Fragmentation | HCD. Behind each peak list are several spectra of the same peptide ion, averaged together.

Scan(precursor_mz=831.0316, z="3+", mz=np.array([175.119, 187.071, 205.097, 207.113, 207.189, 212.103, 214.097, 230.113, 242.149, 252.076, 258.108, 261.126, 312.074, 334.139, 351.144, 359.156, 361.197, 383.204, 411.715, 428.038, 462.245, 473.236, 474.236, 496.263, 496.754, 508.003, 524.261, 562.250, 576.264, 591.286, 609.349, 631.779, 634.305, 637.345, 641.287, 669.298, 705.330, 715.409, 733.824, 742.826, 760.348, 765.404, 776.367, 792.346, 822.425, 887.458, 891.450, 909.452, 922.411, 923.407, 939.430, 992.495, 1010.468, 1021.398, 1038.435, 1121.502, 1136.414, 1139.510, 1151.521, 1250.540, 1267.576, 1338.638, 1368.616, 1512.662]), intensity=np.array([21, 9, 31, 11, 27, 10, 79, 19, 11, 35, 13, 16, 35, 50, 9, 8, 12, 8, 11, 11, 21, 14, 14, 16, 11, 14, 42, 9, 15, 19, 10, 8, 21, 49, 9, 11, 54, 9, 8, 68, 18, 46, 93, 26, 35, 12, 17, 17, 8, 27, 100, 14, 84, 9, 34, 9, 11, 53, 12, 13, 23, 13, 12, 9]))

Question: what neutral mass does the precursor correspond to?
2490.073 Da, the result of (m/z minus 1.00728) times 3.

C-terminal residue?
Arginine, R.

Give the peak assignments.
175.119 y1, 361.197 y2, 462.245 y3, 591.286 y4, 705.330 y5, 776.367 y6, 939.430 y7, 1010.468 y8, 1139.510 y9, 1267.576 y10, 1368.616 y11, 922.411 y7-NH3, 1121.502 y9-H2O, 1250.540 y10-NH3, 359.156 int(TQE)

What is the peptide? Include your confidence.
GKH[+79.9663]VGVLQGS[+79.9663]TQEAYANETWR (very likely, 90%); GKH[+79.9663]VGVLQGST[+79.9663]QEAYANETWR (long shot, 5%)
Too few site-determining ions to place the modification firmly.

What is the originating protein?
Lysine/arginine/ornithine-binding periplasmic protein (argT, P09551), residues 133 to 153.

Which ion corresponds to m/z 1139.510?
m/z 1139.510, ion y9, the last 9 residues (EAYANETWR), charge 1+.

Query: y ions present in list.
y1, y2, y3, y4, y5, y6, y7, y8, y9, y10 and y11.

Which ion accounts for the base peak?
The signal at m/z 939.430 corresponds to y7, namely the last 7 residues (YANETWR), charge 1+.